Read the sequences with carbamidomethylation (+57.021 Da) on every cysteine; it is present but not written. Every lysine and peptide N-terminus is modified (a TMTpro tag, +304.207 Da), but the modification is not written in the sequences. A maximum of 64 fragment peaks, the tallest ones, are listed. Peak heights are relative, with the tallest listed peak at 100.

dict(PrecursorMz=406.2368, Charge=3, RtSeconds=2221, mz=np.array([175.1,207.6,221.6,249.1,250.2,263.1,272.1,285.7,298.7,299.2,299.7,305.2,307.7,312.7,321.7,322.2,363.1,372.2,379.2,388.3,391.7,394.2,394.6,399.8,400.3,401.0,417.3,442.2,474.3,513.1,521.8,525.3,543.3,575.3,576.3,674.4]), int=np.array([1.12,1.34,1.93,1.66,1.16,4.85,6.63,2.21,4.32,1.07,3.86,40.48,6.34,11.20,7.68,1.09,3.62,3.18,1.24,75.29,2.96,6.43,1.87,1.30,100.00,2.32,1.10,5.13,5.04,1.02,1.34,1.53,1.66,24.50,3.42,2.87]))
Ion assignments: b2^2 272.1 | b3-H2O^2 312.7 | b3^2 321.7 | b4^2 372.2 | y7^2 388.3 | b5-H2O^2 391.7 | precursor-H2O^3 400.3 | b1 442.2 | y4 474.3 | y5 575.3 | y5 iso1 576.3 | y6 674.4
Possible identities:
#1 HTVTGIER (99%)
Mass error: -0.9 ppm
Intensity explained: 72%
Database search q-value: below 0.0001
Protein match: Dimethylglycine oxidase (KY5_1140, A0A291Q3R3)
Protein positions: 176-183
Precursor neutral mass: 1215.689 Da
Order not fixed by the main ion series: G5-R8

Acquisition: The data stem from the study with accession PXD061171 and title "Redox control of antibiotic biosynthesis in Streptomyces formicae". The sample comes from Streptomyces formicae. Experimental condition: material: whole-cell biomass; medium: SFM agar; time: 5 days growth. Digestion enzyme: trypsin. Fragmentation: CID; instrument: Orbitrap Eclipse. Fragment m/z values are accurate only to about 0.5.